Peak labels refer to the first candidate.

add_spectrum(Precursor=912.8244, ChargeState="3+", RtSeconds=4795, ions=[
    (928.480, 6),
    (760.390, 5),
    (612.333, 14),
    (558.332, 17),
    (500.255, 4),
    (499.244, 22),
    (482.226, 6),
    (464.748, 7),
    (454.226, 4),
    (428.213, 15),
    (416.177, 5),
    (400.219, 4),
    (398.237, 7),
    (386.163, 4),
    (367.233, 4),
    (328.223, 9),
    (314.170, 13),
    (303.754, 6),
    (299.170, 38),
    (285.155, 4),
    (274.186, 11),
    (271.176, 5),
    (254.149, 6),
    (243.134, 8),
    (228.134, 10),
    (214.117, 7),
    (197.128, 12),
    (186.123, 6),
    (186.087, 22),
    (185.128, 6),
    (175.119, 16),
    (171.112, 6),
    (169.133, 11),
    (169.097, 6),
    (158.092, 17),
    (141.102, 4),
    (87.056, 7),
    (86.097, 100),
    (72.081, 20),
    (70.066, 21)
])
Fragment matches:
175.119 → y_1
274.186 → y_2
558.332 → y_5
760.390 → y_7
928.480 → y_9
464.748 → y_9²⁺
186.087 → b_2
299.170 → b_3
428.213 → b_4
499.244 → b_5
612.333 → b_6
482.226 → b_5-NH3
87.056 → a_1
158.092 → a_2
271.176 → a_3
400.219 → a_4
141.102 → internal PA-CO
169.097 → internal PA
171.112 → internal LG
185.128 → internal AL
186.123 → internal NV-CO
214.117 → internal NV
228.134 → internal IN
243.134 → internal LE
285.155 → internal GLN
314.170 → internal ALE
398.237 → internal AINV
416.177 → internal NVSD
70.066 → immonium P
72.081 → immonium V
86.097 → immonium L/I
Best candidate: NALEAIVTAINVSDLGLNPASDGNIVR, strong, 90%
Formula: C117H198N34O41
Monoisotopic mass: 2735.4454 Da
Cleavages seen: 10 of 26
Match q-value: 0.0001
Protein: Ribosome-recycling factor (frr, A0ABM9MSH1)
Observed mass: 2735.451 Da
Stretches of unproven order: N1-A2, V7-N18, P19-A20, S21-D22, G23-I25

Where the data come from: Source organism: Fructobacillus tropaeoli. Conditions of this sample: strain: CRL 2034; material: cell-free extract; medium: MRSf; time: 24 h growth; extract: size-exclusion chromatography selenium peak fraction, trypsin digest. The protease used was trypsin. Spectra were acquired by HCD fragmentation; the instrument was Q Exactive HF.